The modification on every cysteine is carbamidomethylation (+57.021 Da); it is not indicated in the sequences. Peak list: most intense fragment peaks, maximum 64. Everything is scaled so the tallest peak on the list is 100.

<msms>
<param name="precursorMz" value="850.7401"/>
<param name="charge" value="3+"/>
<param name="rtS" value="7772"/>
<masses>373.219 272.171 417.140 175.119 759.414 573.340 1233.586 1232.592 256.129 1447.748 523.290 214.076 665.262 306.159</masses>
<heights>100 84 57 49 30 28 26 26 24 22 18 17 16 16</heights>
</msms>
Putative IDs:
1. DDWFTPSALATLTDQEWTVTPR (confidence 0.90)
Formula: C115H168N28O38; Monoisotopic mass: 2549.2074 Da; Mass error: -3.5 ppm; Bonds covered: 8 of 21; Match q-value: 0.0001; Order not fixed by the main ion series: D1-W3, F4-T5, P6-L12, T13-E16, T18-V19
Fragment assignments:
mz,ion
175.119,y1
256.129,internal PSA
272.171,y2
373.219,y3
417.140,b3
573.340,y5
665.262,b5
759.414,y6
1232.592,y10
1233.586,y10 isotope

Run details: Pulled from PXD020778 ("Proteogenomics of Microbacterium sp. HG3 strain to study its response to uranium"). The sample originates from Microbacterium sp. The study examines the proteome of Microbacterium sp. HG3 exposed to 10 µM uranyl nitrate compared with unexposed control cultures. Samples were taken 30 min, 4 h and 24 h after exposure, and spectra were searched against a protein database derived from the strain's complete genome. Experimental condition: strain: HG3. The protease here was trypsin. The spectra were recorded on Q Exactive HF.